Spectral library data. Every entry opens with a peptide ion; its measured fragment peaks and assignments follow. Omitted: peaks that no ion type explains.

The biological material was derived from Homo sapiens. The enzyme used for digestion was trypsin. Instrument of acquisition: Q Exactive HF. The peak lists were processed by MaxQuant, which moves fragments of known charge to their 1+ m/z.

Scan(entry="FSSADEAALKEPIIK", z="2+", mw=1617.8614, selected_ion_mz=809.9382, peak_list=[(147.113,47,"y1"),(159.076,6,"int(SA)"),(183.148,8,"int(PI-CO)"),(187.072,8,"int(AD)"),(201.087,11,"int(EA)"),(207.112,28,"a2"),(211.144,19,"int(PI)"),(217.096,30,"b2-H2O"),(235.107,19,"b2"),(242.186,19,"y2-H2O"),(245.076,10,"int(DE)"),(260.196,43,"y2"),(304.130,31,"b3-H2O"),(316.112,17,"int(ADE)"),(324.227,14,"int(PII)"),(361.136,8,"int(SSAD)"),(371.226,9,"int(LKE)"),(387.151,22,"int(ADEA)"),(452.321,8,"y4-H2O"),(468.281,11,"int(LKEP)"),(470.333,100,"y4"),(581.363,27,"y5-H2O"),(599.379,15,"y5"),(727.476,21,"y6"),(840.555,32,"y7"),(911.587,27,"y8"),(982.623,15,"y9"),(1111.661,11,"y10"),(1149.534,11,"b11"),(1226.699,15,"y11")])
Estimated confidence: confident, 99%

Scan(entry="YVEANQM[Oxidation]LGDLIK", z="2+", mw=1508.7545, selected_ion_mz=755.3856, peak_list=[(147.113,19,"y1"),(186.087,4,"int(AN)"),(201.123,6,"int(VE-CO)"),(229.118,7,"int(VE)"),(235.144,100,"a2"),(243.108,3,"int(NQ)"),(260.196,11,"y2"),(263.139,34,"b2"),(286.139,7,"int(LGD)"),(300.156,5,"int(VEA)"),(314.144,3,"int(ANQ)"),(373.280,8,"y3"),(392.182,9,"b3"),(433.173,6,"int(M[Oxidation]LGD)"),(545.331,23,"y5"),(658.412,12,"y6"),(705.325,3,"b6"),(741.450,14,"y7-CH4SO"),(805.447,9,"y7"),(933.493,4,"y8"),(983.548,10,"y9-CH4SO"),(1054.587,12,"y10-CH4SO"),(1247.645,4,"y11")])
Estimated confidence: confident, 99%

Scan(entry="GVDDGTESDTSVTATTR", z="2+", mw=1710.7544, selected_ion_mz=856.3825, peak_list=[(157.097,17,"b2"),(175.119,13,"y1"),(549.302,23,"y5"),(735.397,16,"y7"),(836.447,49,"y8"),(951.470,19,"y9"),(1038.502,100,"y10"),(1167.544,37,"y11"),(1268.616,13,"y12"),(1325.625,25,"y13")])
Estimated confidence: confident, 99%

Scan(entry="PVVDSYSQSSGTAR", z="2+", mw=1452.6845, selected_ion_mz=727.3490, peak_list=[(169.133,100,"a2"),(175.119,16,"y1"),(197.129,69,"b2"),(411.227,8,"b4"),(578.294,9,"y6"),(706.344,13,"y7"),(793.381,43,"y8"),(956.437,15,"y9"),(1043.478,75,"y10"),(1158.505,85,"y11"),(1240.548,9,"y12-NH3"),(1257.574,85,"y12"),(1356.639,18,"y13")])
Estimated confidence: confident, 99%

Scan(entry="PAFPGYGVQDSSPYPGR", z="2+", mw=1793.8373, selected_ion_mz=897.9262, peak_list=[(155.082,7,"int(PG)"),(169.098,39,"b2"),(175.120,4,"y1"),(312.167,4,"y3-NH3"),(316.167,6,"b3"),(318.147,5,"int(PGY)"),(329.194,11,"y3"),(375.168,6,"int(PGYG)"),(589.311,12,"y5"),(676.338,5,"y6"),(763.376,27,"y7"),(813.887,4,"y15^2"),(878.399,15,"y8"),(989.441,4,"y9-NH3"),(1006.467,18,"y9"),(1105.537,4,"y10"),(1162.552,28,"y11"),(1325.612,6,"y12"),(1382.616,10,"y13"),(1479.691,100,"y14")])
Estimated confidence: confident, 99%

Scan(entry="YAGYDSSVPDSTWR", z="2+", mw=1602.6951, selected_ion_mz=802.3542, peak_list=[(175.119,22,"y1"),(207.113,45,"a2"),(235.107,35,"b2"),(264.132,6,"a3"),(279.099,9,"int(YD)"),(292.129,30,"b3"),(300.118,6,"int(PDS)"),(336.119,10,"int(GYD)"),(549.278,50,"y4"),(744.330,12,"y6-NH3"),(761.357,100,"y6"),(860.422,17,"y7"),(947.453,23,"y8"),(1034.490,56,"y9"),(1149.525,42,"y10"),(1369.586,33,"y12")])
Estimated confidence: confident, 99%